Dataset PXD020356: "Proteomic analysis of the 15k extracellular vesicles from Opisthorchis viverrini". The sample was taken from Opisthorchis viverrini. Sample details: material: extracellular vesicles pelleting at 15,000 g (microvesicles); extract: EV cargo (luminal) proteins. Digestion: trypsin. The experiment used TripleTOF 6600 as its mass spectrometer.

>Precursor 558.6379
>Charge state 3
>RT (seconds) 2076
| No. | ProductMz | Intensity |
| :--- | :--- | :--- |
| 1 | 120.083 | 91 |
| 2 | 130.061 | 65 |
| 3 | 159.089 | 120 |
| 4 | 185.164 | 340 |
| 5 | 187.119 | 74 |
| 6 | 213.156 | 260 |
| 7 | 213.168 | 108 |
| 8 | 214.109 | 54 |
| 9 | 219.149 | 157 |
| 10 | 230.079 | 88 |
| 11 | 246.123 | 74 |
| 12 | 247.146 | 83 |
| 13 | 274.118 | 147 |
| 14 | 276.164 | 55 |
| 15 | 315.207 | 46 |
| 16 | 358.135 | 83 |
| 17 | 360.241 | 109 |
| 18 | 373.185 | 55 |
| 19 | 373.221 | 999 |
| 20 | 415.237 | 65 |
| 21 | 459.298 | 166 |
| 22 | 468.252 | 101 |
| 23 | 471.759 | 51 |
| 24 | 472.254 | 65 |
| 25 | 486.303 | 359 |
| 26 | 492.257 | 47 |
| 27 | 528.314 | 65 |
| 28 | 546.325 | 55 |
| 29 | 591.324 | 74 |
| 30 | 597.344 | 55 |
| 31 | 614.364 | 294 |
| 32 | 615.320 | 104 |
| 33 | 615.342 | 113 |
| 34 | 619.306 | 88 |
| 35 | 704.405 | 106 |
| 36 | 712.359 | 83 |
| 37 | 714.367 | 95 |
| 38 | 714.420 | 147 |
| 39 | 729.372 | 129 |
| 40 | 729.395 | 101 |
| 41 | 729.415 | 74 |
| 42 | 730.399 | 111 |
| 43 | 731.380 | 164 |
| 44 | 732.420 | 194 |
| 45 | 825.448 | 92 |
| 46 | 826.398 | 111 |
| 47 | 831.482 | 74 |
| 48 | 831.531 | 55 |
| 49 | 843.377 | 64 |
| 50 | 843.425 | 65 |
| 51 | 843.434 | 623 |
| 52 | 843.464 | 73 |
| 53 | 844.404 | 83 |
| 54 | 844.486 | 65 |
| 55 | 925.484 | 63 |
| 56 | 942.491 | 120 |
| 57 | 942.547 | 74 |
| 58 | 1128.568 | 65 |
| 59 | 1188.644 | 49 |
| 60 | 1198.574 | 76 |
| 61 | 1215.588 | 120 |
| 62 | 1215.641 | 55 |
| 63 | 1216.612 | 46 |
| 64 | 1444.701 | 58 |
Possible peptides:
1) LVFVSWVNDQLPTR (confidence 0.99)
PTMs: none
Intensity explained: 69%
Cleavages seen: 10 of 13
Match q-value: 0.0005
Species: Opisthorchis viverrini
Observed mass: 1672.892 Da
Annotation:
mz,ion
120.083,imm(F)
159.089,imm(W)
185.164,a2
213.156,b2
219.149,internal-VF-CO
230.079,internal-ND
246.123,internal-SW-CO
247.146,internal-VF
274.118,internal-SW
276.164,y2
358.135,internal-NDQ
373.185,internal-VSW
373.221,y3
459.298,b4
471.759,y8²⁺
472.254,internal-VSWV
486.303,y4
528.314,b5-H2O
546.325,b5
597.344,y5-NH3
614.364,y5
712.359,y6-NH3
729.395,y6
731.380,y12²⁺
732.420,b6
826.398,y7-NH3
831.482,b7
843.434,y7
925.484,y8-NH3
942.491,y8
1128.568,y9
1198.574,y10-NH3
1215.588,y10
1444.701,y12-NH3